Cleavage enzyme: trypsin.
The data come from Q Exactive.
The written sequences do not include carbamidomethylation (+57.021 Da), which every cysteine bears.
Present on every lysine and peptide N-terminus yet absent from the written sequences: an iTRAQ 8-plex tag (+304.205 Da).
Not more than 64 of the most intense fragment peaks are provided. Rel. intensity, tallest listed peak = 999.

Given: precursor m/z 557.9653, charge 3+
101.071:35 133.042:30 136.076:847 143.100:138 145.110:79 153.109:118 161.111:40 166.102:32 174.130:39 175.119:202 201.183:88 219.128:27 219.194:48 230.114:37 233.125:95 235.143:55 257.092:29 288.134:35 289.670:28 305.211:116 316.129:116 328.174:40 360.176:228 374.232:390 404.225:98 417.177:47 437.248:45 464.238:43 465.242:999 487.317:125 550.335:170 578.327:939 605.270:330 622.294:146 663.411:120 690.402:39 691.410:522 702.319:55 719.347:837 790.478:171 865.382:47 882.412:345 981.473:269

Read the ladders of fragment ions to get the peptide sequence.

The precursor at m/z 557.9653, charge 3+, has a neutral mass of 1670.874 Da.

Take water plus a proton (19.018) as the start and read the y series from the C-terminus:
y1 175.119: +156.101 = R
y3 404.225: +229.106 = a gap consistent with Q + T
y(n) 622.294: +218.069 = a gap consistent with A + M(+15.99), or M + S
y(n) 719.347: +97.053 = P
y(n) 882.412: +163.065 = Y
y(n) 981.473: +99.061 = V
From the last y ion to the whole peptide (MH+): 690.41 = a gap, left open

b ions read from the N-terminal end; the starting point is a proton (1.007):
b1 465.242: +464.235 = C(+57.02) with the terminal +304.21
b2 578.327: +113.085 = L/I
b3 691.410: +113.083 = L/I
b4 790.478: +99.068 = V

What the steps support is CLLVYP[218.069][229.106]R; they leave the rest open. Any L could be I.

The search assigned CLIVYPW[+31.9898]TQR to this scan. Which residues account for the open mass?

218.069 = W[+31.9898] (calculated 218.069)
229.106 = TQ (calculated 229.106)
The peptide's calculated mass is 1670.876 Da.

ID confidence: 0.90
Assignments:
ion	m/z
b1	465.24
b2	578.33
Imm-Y	136.08
y5	719.35
b3	691.41
y6	882.41
y4-NH3	605.27
y7	981.47
y5++	360.18
y1	175.12
b4	790.48
a2	550.34
y4	622.29
a3	663.41
whole tag	305.21
int(PW[+31.9898])	316.13
y3	404.23
y5-NH3	702.32
y6-NH3	865.38
int(PW[+31.9898]T)	417.18
a1	437.25
int(TQ)	230.11
Imm-Q	101.07
int(PW[+31.9898]-CO)	288.13
Imm-C(cam)	133.04